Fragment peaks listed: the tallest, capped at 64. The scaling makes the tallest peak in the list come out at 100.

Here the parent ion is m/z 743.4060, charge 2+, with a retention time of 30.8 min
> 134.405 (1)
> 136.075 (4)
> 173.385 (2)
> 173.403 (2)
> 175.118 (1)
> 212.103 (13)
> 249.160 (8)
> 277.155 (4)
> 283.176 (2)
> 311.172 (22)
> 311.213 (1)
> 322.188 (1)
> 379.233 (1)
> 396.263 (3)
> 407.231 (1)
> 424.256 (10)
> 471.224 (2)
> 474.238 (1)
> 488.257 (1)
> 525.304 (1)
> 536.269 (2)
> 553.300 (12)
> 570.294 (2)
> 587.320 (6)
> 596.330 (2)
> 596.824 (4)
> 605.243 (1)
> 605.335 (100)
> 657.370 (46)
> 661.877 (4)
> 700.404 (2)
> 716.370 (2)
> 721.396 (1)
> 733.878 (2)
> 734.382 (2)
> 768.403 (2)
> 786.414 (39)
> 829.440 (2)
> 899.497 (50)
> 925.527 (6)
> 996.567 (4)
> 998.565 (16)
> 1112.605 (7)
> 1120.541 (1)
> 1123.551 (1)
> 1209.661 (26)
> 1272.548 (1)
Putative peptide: YLPNVIEPAGGVTR, probability 99%
PTMs: none
Theoretical neutral mass: 1484.7987 Da
Precursor mass error: -0.9 ppm
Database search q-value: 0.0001
Neutral mass: 1484.797 Da
Order not shown by the fragments: P8-T13
Peak labels: 136.075 [Y immonium], 175.118 [y1], 212.103 [internal-PN], 249.160 [a2], 277.155 [b2], 311.172 [internal-PNV], 424.256 [internal-LPNV], 471.224 [b4-NH3], 488.257 [b4], 553.300 [internal-PNVIE], 570.294 [b5-NH3], 587.320 [b5], 596.330 [y12-H2O^2], 596.824 [y12-NH3^2], 605.335 [y12^2], 657.370 [y7], 661.877 [y13^2], 700.404 [b6], 768.403 [y8-H2O], 786.414 [y8], 829.440 [b7], 899.497 [y9], 998.565 [y10], 1112.605 [y11], 1209.661 [y12]

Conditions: The biological material was derived from Ferrimicrobium acidiphilum DSM 19497. Sample conditions: run type: fraction series; strain: DSM 19497; material: cells; fraction: basic reverse phase fraction 10. The sample was digested using trypsin. Instrument: Orbitrap Fusion, HCD.